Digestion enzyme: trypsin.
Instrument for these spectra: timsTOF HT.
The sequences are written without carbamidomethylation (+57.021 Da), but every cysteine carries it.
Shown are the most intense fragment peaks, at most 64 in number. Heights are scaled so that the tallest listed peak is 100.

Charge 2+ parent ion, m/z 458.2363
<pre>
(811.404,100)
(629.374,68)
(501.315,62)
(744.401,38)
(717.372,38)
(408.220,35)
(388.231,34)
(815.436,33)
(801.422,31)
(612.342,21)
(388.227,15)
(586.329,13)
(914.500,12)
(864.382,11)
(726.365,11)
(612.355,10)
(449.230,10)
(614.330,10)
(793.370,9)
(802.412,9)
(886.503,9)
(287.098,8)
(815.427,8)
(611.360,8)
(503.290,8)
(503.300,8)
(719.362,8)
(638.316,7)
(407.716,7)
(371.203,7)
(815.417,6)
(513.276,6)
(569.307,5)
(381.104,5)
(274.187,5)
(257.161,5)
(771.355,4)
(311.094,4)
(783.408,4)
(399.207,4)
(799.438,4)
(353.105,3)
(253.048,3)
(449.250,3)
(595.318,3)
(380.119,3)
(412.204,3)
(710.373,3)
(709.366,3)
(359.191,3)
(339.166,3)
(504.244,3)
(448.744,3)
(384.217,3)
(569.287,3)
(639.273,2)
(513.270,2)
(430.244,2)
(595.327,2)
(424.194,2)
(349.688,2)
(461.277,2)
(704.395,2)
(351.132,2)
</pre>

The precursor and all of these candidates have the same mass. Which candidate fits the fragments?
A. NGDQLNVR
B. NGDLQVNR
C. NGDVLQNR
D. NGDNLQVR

A - NGDQLNVR. The number of matched b and y ions is 7 for A, 5 for B, 4 for C and 5 for D.

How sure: 0.99
Matched peaks:
- 629.374: y5+
- 501.315: y4+
- 744.401: y6+
- 388.231: y3+
- 801.422: y7+
- 612.342: y5-NH3+
- 449.230: precursor-H2O++
- 287.098: b3+
- 371.203: y3-NH3+
- 274.187: y2+
- 257.161: y2-NH3+
- 783.408: y7-H2O+